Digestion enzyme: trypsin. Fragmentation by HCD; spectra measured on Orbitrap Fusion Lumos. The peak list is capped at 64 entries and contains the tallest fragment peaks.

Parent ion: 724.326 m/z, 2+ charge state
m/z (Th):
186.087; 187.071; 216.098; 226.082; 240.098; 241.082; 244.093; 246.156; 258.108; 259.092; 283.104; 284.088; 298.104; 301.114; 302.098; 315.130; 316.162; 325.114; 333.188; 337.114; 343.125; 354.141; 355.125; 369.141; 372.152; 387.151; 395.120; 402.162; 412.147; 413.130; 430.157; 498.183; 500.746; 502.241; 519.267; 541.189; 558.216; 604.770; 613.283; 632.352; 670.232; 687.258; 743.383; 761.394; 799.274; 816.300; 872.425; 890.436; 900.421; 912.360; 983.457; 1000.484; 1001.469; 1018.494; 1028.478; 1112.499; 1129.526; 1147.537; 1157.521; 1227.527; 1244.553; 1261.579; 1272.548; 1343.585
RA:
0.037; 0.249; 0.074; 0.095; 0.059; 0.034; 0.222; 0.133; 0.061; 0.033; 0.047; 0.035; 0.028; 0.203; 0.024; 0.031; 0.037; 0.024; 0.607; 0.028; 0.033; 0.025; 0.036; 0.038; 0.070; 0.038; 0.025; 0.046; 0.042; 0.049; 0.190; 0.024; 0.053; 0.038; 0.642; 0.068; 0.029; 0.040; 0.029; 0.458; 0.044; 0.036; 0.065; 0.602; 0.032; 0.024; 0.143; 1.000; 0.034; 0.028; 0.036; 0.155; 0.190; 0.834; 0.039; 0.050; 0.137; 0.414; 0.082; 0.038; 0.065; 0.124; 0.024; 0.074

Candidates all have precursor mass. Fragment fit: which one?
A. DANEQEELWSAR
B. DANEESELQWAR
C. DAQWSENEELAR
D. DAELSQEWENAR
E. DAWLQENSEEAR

DANEQEELWSAR, choice A.

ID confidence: very high, 99%
Peak labels: 246.156 = y2, 333.188 = y3, 519.267 = y4, 632.352 = y5, 761.394 = y6, 890.436 = y7, 1018.494 = y8, 1147.537 = y9, 1261.579 = y10, 187.071 = b2, 301.114 = b3, 430.157 = b4, 558.216 = b5, 687.258 = b6, 816.300 = b7, 316.162 = y3-NH3, 502.241 = y4-NH3, 743.383 = y6-H2O, 872.425 = y7-H2O, 1000.484 = y8-H2O, 1001.469 = y8-NH3, 500.746 = y8-H2O^2+, 1129.526 = y9-H2O, 1244.553 = y10-NH3, 283.104 = b3-H2O, 284.088 = b3-NH3, 412.147 = b4-H2O, 413.130 = b4-NH3, 541.189 = b5-NH3, 670.232 = b6-NH3, 799.274 = b7-NH3, 912.360 = b8-NH3, 402.162 = a4, 186.087 = int. AN, 216.098 = int. NE-CO, 226.082 = int. NE-H2O, 240.098 = int. EQ-H2O, 241.082 = int. EE-H2O, 244.093 = int. NE, 258.108 = int. EQ, 259.092 = int. EE, 315.130 = int. ANE, 354.141 = int. NEQ-H2O, 369.141 = int. EQE-H2O, 372.152 = int. NEQ, 387.151 = int. EQE